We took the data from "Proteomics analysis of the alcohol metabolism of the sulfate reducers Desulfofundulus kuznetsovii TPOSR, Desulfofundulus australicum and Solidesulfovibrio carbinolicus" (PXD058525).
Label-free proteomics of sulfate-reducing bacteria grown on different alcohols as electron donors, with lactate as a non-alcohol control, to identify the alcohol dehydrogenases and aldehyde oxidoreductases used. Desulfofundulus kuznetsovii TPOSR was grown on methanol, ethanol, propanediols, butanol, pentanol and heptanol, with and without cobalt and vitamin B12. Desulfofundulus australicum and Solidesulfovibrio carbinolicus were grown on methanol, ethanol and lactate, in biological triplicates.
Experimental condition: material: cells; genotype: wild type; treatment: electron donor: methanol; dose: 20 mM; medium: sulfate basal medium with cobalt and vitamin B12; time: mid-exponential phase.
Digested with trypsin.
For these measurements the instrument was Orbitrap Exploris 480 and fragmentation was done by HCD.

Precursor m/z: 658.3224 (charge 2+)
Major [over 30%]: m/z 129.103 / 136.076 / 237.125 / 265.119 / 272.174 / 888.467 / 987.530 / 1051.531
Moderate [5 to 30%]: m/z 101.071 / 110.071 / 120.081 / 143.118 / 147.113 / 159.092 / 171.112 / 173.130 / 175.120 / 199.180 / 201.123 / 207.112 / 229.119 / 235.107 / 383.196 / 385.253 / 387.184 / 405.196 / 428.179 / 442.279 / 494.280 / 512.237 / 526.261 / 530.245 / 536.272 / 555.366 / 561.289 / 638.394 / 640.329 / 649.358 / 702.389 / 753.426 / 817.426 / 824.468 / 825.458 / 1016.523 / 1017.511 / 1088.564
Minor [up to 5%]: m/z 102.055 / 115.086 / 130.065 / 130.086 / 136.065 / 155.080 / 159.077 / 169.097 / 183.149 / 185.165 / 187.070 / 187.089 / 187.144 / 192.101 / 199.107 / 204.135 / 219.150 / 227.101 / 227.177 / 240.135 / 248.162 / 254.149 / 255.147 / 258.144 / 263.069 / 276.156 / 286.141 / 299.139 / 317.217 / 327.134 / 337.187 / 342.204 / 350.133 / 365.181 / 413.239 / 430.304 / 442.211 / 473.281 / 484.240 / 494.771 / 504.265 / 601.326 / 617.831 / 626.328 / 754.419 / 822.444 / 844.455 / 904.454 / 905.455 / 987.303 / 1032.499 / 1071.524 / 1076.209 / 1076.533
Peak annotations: 237.13 (a2) | 1051.53 (y9) | 888.47 (y8) | 987.53 (y9-CH4SO) | 272.17 (y2) | 265.12 (b2) | 136.08 (immonium Y) | 824.47 (y8-CH4SO) | 817.43 (y7) | 442.28 (y4) | 143.12 (LG-CO internal) | 753.43 (y7-CH4SO) | 555.37 (y5) | 175.12 (y1) | 702.39 (y6) | 428.18 (b3) | 207.11 (YA-CO internal) | 385.25 (y3) | 171.11 (LG internal) | 526.26 (y9++) | 235.11 (YA internal) | 255.15 (y2-NH3) | 299.14 (YY-CO internal) | 263.07 (DM[Oxidation] internal) | 350.13 (YAD internal) | 626.33 (precursor-CH4SO++) | 327.13 (YY internal)
Hits:
#1 TYYADM[Oxidation]LGIPR - secure
Formula: C59H90N14O18S | Monoisotopic mass: 1314.6278 Da | Share of listed intensity explained: 58% | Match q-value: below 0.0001 | Protein match: NADH:ubiquinone oxidoreductase (C3Y92_00840, A0A4V0YQC9) | Order taken from the database: T1-Y2